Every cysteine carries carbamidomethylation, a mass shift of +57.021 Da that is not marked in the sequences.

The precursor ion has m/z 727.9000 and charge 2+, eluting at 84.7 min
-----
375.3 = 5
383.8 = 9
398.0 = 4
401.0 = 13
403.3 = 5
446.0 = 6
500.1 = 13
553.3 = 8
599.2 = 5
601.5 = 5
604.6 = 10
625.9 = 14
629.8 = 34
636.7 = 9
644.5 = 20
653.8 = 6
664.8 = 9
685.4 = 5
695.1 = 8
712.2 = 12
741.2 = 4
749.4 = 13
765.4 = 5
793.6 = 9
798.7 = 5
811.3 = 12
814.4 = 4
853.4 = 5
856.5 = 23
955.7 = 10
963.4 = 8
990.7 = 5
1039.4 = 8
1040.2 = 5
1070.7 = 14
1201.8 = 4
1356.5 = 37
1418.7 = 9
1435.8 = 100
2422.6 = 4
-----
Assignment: VPGMDVPDEVIKR, 99%
Modified residues: none
Calculated mass: 1453.7599 Da
Matched intensity: 33%
Bond coverage: 7 of 12
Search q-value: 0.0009
Precursor neutral mass: 1453.785 Da
Peak labels: b5 (500.1), b6 (599.2), y10++ (601.5), y11++ (629.8), y5 (644.5), y6-H2O (741.2), b8-H2O (793.6), b8 (811.3), y7 (856.5), y8 (955.7), b10 (1039.4), y9 (1070.7), y10 (1201.8)

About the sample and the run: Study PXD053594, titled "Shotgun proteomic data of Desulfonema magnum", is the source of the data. Sample source (organism): Desulfonema magnum str. Montpellier. Conditions of this sample: material: cells; medium: 4-hydroxybenzoate; extract: whole-cell lysate, in-solution tryptic digest (shotgun). Digested with trypsin. For these measurements the instrument was Bruker Daltonics amaZon series. MS2 resolution: low (0.5 m/z tolerance).